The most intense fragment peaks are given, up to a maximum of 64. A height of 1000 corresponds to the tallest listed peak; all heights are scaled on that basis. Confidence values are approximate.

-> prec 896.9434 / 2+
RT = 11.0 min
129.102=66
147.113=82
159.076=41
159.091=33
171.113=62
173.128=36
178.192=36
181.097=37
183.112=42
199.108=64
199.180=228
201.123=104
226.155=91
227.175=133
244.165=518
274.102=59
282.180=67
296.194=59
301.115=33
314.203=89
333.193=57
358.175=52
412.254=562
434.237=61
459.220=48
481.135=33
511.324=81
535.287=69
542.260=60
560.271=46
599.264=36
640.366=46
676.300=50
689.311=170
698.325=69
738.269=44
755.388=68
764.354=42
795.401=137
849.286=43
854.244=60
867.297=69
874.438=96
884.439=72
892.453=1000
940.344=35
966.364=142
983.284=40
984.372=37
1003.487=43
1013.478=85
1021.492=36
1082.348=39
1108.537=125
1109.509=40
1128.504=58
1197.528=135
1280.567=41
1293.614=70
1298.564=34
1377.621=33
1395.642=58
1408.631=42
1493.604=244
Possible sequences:
1. LLSADGQSEPPYTTWK | almost certain
PTMs: none; Formula: C81H121N19O27; Error: +2.4 ppm; Cleavages seen: 12 of 15; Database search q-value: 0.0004; Precursor neutral mass: 1791.872 Da; Order taken from the database: G6-Q7, P11-Y12
Marked peaks: [(129.10, "y1-H2O"), (147.11, "y1"), (159.09, "W immonium"), (199.18, "a2"), (227.18, "b2"), (274.10, "internal SAD"), (296.19, "b3-H2O"), (301.12, "internal DGQ"), (314.20, "b3"), (333.19, "y2"), (358.18, "internal PPY"), (434.24, "y3"), (459.22, "internal PPYT"), (535.29, "y4"), (560.27, "internal PPYTT"), (795.40, "y6"), (874.44, "y7-H2O"), (892.45, "y7"), (1003.49, "y8-H2O"), (1021.49, "y8"), (1108.54, "y9"), (1293.61, "y11"), (1408.63, "y12")]

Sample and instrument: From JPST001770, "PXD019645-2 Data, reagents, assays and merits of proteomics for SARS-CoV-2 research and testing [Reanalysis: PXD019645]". The peptides come from proteins digested with trypsin. Instrument | Orbitrap Fusion Lumos.